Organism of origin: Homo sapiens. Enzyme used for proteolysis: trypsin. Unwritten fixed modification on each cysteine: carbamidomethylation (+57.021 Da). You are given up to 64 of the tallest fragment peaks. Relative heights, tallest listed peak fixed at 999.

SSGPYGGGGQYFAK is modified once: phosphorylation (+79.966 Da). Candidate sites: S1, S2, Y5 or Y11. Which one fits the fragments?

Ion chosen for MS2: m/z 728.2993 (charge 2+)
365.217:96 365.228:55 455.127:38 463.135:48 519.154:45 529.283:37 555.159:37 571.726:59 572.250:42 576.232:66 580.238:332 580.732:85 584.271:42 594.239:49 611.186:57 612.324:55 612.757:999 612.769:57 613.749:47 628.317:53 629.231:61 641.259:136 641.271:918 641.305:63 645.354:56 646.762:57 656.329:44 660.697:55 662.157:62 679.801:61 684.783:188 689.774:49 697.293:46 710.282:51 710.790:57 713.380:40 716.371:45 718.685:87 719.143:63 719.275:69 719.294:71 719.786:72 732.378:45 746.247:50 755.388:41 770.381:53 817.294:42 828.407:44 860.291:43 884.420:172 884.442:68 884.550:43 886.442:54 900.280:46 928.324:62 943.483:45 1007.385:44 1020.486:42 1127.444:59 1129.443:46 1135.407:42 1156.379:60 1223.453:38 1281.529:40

Y5 is the site: SSGPY(ph)GGGGQYFAK. Compatible with y11^2+ at 612.757, y12^2+ at 641.271 and y10 at 1127.444: Y5. Not compatible: S2. Ion(s) y11^2+ at 612.757, y12^2+ at 641.271 and y13^2+ at 684.783: match for Y5, no match for S1. The ions y7 at 770.381, y9 at 884.420 and b10 at 928.324 fit Y5 and not Y11.

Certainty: 0.99
Fragment assignments:
y3	365.22
b6-H2O	611.19
y11^2+	612.76
y12^2+	641.27
y5	656.33
y13^2+	684.78
parent-H2O^2+	719.29
parent-NH3^2+	719.79
y7	770.38
y9	884.42
b10	928.32
y10	1127.44
y12	1281.53